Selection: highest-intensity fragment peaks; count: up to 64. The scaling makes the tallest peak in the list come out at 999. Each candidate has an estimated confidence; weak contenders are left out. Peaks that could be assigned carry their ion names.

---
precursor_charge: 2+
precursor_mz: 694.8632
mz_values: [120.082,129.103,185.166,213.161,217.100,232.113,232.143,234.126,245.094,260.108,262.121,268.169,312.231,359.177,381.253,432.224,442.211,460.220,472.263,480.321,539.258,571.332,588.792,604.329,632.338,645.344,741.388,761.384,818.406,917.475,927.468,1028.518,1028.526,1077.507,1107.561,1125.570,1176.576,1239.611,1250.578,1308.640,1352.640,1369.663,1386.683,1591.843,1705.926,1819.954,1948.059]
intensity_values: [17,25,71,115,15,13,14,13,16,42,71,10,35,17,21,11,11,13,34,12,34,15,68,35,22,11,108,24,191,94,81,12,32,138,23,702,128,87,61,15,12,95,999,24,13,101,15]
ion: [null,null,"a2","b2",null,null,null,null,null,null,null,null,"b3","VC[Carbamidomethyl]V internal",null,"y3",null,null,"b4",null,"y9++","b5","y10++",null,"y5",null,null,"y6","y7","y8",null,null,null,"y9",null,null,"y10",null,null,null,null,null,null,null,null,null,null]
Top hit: VIVC[Carbamidomethyl]VGESLEQR
Conf.: 99%
PTMs: carbamidomethylation on C4; Chemical formula: C58H101N17O20S; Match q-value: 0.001; Protein: Triosephosphate isomerase (A0A0S3IUX1); Protein positions: 118-129; Residues whose order the peaks leave open: V1-I2, S8-L9, E10-R12

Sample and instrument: The sample derives from Diplonema papillatum. Sample details: strain: ATCC 50162; material: cells; medium: ocean salt medium with 1% horse serum and 0.04% yeast extract; time: late exponential phase. Proteolytic enzyme: trypsin. MS/MS acquired on LTQ Orbitrap Elite. The software merged each recognised isotope cluster into one peak at charge 1.